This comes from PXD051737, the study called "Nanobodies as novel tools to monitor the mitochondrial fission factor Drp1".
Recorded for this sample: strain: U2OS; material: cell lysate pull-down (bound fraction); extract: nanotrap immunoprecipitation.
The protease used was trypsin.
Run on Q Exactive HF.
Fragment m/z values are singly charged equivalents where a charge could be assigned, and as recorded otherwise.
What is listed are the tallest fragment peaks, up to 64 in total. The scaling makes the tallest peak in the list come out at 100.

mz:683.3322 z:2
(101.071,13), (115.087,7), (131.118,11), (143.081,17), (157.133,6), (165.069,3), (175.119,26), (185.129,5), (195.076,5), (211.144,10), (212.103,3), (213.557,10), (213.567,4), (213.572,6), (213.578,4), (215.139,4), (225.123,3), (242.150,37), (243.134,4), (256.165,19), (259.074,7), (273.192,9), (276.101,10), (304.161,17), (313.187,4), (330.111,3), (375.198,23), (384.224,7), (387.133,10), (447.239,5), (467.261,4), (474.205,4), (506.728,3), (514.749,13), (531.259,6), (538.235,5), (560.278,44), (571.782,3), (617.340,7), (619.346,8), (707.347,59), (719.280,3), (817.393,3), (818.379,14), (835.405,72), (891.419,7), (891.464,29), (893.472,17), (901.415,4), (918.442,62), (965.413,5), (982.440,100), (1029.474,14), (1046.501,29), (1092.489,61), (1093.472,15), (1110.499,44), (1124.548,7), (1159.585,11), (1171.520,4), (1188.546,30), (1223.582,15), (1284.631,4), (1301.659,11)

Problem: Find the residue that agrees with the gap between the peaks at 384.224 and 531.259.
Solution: The step is 147.035; methionine (M) with oxidation has residue mass 147.035 and matches it.

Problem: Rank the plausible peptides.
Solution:
1) AALQM[+15.9949]QFNAAER [0.99]

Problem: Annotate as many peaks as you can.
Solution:
- Q immonium, 101.071
- a2, 115.087
- b2, 143.081
- AL-CO internal, 157.133
- y1, 175.119
- AL internal, 185.129
- LQ internal, 242.150
- b3, 256.165
- QM[+15.9949] internal, 276.101
- y2, 304.161
- ALQ internal, 313.187
- y3, 375.198
- b4, 384.224
- b5-CH4SO, 467.261
- b5, 531.259
- y5, 560.278
- y6, 707.347
- y7-H2O, 817.393
- y7-NH3, 818.379
- y7, 835.405
- y8-CH4SO, 918.442
- y8-NH3, 965.413
- y8, 982.440
- y9-CH4SO, 1046.501
- y9-H2O, 1092.489
- y9-NH3, 1093.472
- y9, 1110.499
- y10-CH4SO, 1159.585
- y10, 1223.582

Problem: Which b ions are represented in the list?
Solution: b2, b3, b4 and b5.